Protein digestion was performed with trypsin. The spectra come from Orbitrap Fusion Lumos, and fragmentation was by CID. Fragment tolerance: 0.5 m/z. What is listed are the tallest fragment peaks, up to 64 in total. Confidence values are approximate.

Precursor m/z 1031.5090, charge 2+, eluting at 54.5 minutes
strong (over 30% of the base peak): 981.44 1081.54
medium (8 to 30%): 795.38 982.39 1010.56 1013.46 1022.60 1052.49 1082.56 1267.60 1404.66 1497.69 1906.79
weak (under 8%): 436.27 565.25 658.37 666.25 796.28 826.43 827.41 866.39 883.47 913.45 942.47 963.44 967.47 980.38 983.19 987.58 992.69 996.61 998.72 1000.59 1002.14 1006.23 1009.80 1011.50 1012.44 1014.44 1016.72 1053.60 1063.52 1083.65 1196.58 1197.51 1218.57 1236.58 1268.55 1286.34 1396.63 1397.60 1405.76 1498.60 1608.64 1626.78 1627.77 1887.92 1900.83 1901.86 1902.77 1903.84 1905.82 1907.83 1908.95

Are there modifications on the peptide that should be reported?
Yes: a TMTpro tag on the N-terminus.

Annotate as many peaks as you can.
658.37	y6
826.43	y8 +PA
913.45	y9 +S
1010.56	y10 +P
1081.54	y11 +A
1196.58	y12 +D
1267.60	y13 +A
1396.63	y14 +E
1497.69	y15 +T
1626.78	y16 +E
436.27	b1 +(tmtpro)-M
565.25	b2 +E
666.25	b3 +T
795.38	b4 +E
866.39	b5 +A
981.44	b6 +D
1052.49	b7 +A
1236.58	b9 +PS
1404.66	b11 +PA
1887.92	b16
1063.52	y11-H2O
963.44	b6-H2O
1218.57	b9-H2O
1022.60	p-H2O++
796.28	b4 M+1
827.41	y8 M+1
982.39	b6 M+1
1011.50	y10 M+1
1053.60	b7 M+1
1082.56	y11 M+1
1197.51	y12 M+1
1268.55	y13 M+1
1397.60	y14 M+1
1405.76	b11 M+1
1498.60	y15 M+1
1627.77	y16 M+1

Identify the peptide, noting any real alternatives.
(tmtpro)-METEADAPSPAPSLGER - firm

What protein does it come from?
Chromodomain-helicase-DNA-binding protein 3 (CHD3, Q12873), residues 1593 to 1609.

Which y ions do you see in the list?
y6, y8, y9, y10, y11, y12, y13, y14, y15 and y16.